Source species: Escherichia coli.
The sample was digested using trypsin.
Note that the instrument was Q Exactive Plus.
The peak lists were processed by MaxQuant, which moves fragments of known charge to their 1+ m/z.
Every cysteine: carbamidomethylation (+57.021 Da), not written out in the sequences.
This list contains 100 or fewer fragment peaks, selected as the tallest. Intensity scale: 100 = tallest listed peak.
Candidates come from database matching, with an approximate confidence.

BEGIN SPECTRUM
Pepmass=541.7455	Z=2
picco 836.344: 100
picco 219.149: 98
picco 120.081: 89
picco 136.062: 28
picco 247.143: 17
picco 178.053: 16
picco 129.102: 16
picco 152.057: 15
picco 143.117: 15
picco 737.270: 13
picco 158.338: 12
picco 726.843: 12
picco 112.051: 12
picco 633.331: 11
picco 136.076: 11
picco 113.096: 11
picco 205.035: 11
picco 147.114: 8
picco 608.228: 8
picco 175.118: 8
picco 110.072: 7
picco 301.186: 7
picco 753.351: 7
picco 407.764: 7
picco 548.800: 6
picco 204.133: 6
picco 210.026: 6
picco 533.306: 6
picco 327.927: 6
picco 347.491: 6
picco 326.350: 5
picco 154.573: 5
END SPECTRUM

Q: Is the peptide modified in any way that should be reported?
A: No, none.

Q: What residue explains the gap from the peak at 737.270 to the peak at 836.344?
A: With a residue mass of 99.068, valine (V) matches the gap of 99.074.

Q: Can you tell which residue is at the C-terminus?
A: The residue is lysine (K).

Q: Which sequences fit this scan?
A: FVVECDGEK
P(correct): 0.99

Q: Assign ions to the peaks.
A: 120.081 -> immonium F; 129.102 -> y1-H2O; 147.114 -> y1; 219.149 -> a2; 247.143 -> b2; 608.228 -> y5; 737.270 -> y6; 836.344 -> y7

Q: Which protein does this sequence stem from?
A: Spermidine N(1)-acetyltransferase (speG, P0A952), residues 60 to 68.

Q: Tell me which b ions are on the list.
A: b2.

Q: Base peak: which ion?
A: The ion y7 gives the peak at m/z 836.344; it corresponds to the last 7 residues (VECDGEK), charge 1+.

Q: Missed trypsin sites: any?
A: No, none.